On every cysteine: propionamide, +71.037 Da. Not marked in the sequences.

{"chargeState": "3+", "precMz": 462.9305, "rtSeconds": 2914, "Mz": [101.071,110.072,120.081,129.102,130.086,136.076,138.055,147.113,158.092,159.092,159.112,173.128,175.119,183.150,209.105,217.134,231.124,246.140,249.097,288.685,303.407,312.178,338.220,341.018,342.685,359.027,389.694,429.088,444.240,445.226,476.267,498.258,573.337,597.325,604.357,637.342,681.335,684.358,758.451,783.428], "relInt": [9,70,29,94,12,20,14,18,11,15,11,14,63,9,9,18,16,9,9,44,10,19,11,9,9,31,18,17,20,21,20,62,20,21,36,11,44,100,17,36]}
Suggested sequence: KHAGPIVSVWHR, near certain, 99%
Modified residues: none; Molecular formula: C64H99N21O14; Intensity explained: 45%; From protein: Regulation of nuclear pre-mRNA domain-containing protein 1B (RPRD1B, Q9NQG5); Protein positions: 35-46; Protein's organism: Homo sapiens; Observed mass: 1385.770 Da
Fragment annotation: 175.119 y1, 312.178 y2, 498.258 y3, 597.325 y4, 684.358 y5, 342.685 y5++, 783.428 y6, 246.140 b5++, 604.357 b6, 158.092 y1-NH3, 209.105 int HA, 110.072 immonium H, 159.092 immonium W

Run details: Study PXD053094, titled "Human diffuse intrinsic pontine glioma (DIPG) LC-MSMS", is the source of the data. Source species: Homo sapiens. Recorded for this sample: material: anti-Flag immunoprecipitate from whole-cell lysate; extract: Flag affinity pull-down, SDS-PAGE gel bands. Cleavage enzyme: trypsin. How were the spectra acquired? On Q Exactive HF, using HCD.